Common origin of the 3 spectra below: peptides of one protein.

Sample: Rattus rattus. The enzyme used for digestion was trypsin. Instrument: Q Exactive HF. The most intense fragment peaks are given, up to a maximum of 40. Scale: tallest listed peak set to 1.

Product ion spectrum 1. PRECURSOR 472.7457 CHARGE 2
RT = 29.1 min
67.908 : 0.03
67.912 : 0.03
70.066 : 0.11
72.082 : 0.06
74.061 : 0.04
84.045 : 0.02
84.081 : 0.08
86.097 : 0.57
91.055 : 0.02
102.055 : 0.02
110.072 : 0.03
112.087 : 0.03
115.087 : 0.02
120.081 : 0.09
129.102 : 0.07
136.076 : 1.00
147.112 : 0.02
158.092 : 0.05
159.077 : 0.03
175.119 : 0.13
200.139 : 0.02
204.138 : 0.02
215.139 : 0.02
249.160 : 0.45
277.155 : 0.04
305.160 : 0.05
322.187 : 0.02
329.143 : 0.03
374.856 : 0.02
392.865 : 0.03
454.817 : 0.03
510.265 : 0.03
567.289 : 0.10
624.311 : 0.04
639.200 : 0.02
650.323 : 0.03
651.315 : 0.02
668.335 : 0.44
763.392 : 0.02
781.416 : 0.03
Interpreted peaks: y1 175.12; y2 322.19; y4 510.27; y5 567.29; y6 668.34; y7 781.42; b2 277.16; y1-NH3 158.09; y2-NH3 305.16; y6-H2O 650.32; y6-NH3 651.32; a2 249.16; internal TG 159.08; internal IT 215.14; immonium T 74.06; immonium L/I 86.10; immonium R-NH3 112.09; immonium F 120.08; immonium Y 136.08
Sequence: YITGSTFR
Chance of being right: 0.99
Competing matches: -

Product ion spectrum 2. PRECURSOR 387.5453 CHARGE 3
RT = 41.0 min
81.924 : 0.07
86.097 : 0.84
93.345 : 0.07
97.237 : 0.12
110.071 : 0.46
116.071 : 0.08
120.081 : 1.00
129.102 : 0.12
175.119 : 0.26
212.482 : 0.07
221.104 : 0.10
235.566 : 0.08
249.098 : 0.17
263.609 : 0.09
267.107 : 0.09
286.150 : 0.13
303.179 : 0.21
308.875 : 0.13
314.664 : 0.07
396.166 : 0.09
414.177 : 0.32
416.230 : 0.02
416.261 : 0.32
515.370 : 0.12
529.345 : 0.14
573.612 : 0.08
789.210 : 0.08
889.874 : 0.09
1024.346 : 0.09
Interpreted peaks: y1 175.12; y2 303.18; y3 416.26; y4 529.35; b3 414.18; y2-NH3 286.15; b3-H2O 396.17; internal EH-H2O 249.10; internal EH 267.11; immonium L/I 86.10; immonium H 110.07; immonium F 120.08
Sequence: FEHFALLQR
Chance of being right: 0.99
Competing matches: -

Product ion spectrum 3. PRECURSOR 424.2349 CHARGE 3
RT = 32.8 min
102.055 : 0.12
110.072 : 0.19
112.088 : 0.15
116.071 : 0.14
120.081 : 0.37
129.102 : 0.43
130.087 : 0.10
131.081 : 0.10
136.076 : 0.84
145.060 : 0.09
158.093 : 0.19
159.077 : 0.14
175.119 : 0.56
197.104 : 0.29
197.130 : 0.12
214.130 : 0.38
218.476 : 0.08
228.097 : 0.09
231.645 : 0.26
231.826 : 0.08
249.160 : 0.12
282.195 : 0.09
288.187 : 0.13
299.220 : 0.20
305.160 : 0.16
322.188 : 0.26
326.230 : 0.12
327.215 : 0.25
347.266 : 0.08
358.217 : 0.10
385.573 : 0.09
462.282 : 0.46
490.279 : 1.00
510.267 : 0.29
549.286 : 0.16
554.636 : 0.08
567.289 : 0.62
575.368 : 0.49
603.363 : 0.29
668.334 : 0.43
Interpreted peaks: y1 175.12; y2 322.19; y4 510.27; y5 567.29; y6 668.33; b2 214.13; b3 327.22; b4 490.28; b5 603.36; y1-NH3 158.09; y2-NH3 305.16; b2-NH3 197.10; a3 299.22; a4 462.28; a5 575.37; internal TG-CO 131.08; internal GS 145.06; internal TG 159.08; immonium R-NH3 112.09; immonium F 120.08; immonium Y 136.08
Sequence: GRIYITGSTFR
Chance of being right: 0.99
Competing matches: -

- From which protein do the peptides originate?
  Aa1018 (Vtn, Q7TQ11, Rattus norvegicus).

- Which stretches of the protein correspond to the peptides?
  FEHFALLQR (312-320), GRIYITGSTFR (362-372), YITGSTFR (365-372).

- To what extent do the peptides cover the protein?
  Of 490 residues, they cover 20 (4%).